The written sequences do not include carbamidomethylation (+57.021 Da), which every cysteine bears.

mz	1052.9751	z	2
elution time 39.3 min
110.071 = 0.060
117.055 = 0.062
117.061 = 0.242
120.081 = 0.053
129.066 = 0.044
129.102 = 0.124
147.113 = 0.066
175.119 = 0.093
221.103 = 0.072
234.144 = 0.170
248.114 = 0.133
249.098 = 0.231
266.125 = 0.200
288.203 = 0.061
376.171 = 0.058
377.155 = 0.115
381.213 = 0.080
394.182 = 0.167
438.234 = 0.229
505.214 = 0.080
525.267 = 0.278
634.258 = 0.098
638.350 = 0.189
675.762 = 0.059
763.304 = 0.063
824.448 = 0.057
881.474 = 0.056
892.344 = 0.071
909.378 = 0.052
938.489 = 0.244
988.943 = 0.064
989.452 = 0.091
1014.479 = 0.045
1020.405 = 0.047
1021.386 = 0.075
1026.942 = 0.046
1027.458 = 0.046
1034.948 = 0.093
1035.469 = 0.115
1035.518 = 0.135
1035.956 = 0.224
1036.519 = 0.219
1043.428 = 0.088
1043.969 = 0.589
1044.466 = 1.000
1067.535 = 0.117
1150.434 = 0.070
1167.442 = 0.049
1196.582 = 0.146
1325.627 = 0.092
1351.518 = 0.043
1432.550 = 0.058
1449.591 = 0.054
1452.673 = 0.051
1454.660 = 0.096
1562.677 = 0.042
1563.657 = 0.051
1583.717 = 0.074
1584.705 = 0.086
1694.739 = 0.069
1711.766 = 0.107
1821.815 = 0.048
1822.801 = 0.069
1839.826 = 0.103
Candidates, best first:
1. QHQQEEEEEGGSVLSGFSK (confidence 99%)
Modifications: none; Monoisotopic mass: 2103.9345 Da; Precursor error: +0.5 ppm; Share of listed intensity explained: 76%; Cleavages seen: 17 of 18; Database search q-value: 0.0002; From protein: Glycinin G4 (GY4, P02858); Position in protein: 217-235; Species: Glycine max; Specificity: one end was not made by the enzyme; Residues the ladder does not order: S12-V13
Identified fragments:
- imm H, 110.071
- imm F, 120.081
- y1-H2O, 129.102
- y1, 147.113
- y2, 234.144
- b2-H2O, 248.114
- b2-NH3, 249.098
- b2, 266.125
- b3-H2O, 376.171
- b3-NH3, 377.155
- y3, 381.213
- b3, 394.182
- y4, 438.234
- b4-NH3, 505.214
- y5, 525.267
- b5-NH3, 634.258
- y6, 638.350
- b12-H2O²⁺, 675.762
- b6-NH3, 763.304
- y8, 824.448
- y9, 881.474
- b7-NH3, 892.344
- y10, 938.489
- y18²⁺, 988.943
- y18²⁺ iso1, 989.452
- b8-H2O, 1020.405
- b8-NH3, 1021.386
- precursor-H2O²⁺, 1043.969
- precursor-NH3²⁺, 1044.466
- y11, 1067.535
- b9-NH3, 1150.434
- b9, 1167.442
- y12, 1196.582
- y13, 1325.627
- b13-H2O, 1449.591
- y14, 1454.660
- b14-H2O, 1562.677
- b14-NH3, 1563.657
- y15, 1583.717
- y16-NH3, 1694.739
- y16, 1711.766
- y17-H2O, 1821.815
- y17-NH3, 1822.801
- y17, 1839.826

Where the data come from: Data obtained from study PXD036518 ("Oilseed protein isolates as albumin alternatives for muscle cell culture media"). Enzyme: trypsin. Instrument: Orbitrap Exploris 480; fragmentation: HCD.